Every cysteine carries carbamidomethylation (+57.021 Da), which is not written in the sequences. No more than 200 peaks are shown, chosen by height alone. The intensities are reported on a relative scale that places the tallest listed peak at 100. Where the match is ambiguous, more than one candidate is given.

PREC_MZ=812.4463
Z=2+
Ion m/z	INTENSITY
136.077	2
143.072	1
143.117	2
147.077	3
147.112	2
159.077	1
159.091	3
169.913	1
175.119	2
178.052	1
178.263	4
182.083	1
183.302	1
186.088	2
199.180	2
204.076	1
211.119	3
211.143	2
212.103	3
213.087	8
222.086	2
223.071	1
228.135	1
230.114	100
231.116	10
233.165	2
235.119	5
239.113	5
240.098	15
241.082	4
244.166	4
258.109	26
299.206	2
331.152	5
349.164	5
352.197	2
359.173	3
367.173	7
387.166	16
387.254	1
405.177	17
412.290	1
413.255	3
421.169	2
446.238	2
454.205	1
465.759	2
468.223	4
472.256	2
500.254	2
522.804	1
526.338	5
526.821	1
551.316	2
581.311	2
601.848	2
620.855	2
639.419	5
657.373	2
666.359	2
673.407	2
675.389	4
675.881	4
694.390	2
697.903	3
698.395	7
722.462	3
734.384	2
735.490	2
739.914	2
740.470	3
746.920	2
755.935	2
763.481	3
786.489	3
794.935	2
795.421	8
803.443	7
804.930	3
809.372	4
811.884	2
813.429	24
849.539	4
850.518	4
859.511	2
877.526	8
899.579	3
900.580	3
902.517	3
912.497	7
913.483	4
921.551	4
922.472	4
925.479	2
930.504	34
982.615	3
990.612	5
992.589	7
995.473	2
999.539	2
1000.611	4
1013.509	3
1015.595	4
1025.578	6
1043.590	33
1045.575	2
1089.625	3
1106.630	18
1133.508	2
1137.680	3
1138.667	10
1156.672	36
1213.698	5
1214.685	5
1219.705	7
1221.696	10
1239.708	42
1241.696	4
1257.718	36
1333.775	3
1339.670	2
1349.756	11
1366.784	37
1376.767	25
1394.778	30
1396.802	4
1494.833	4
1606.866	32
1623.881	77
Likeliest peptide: EQFIDAANIIKHPK - 99%
Modified residues: none | Monoisotopic mass: 1622.8780 Da | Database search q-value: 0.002 | Cleavage: one end was not made by the enzyme | Order not fixed by the main ion series: D5-A7, I9-H12
Matched peaks:
y1	147.11
y2	244.17
y6	735.49
y7	849.54
y10	1106.63
y11	1219.71
y12	1366.78
y13	1494.83
b2	258.11
b3	405.18
y11-NH3^2+	601.85
y12-NH3	1349.76
y12-NH3^2+	675.39
b2-H2O	240.10
b2-NH3	241.08
b3-H2O	387.17
b4-H2O	500.25
a2	230.11
precursor-H2O^2+	803.44
precursor	1623.88
a2 isotope	231.12

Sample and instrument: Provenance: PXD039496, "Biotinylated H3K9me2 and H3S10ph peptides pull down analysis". Taxonomy: Mus musculus. Conditions of this sample: strain: EGFP-SSC cell line; material: spermatogonial stem cell lysate; treatment: H3S10ph peptide bait; time: 48 h differentiation co-culture; extract: biotin-streptavidin peptide pull-down, on-bead digest. The digestion used trypsin. Measurements were performed with Orbitrap Fusion Lumos as the instrument. Fragments with a clear isotope pattern were recalculated as singly charged ions.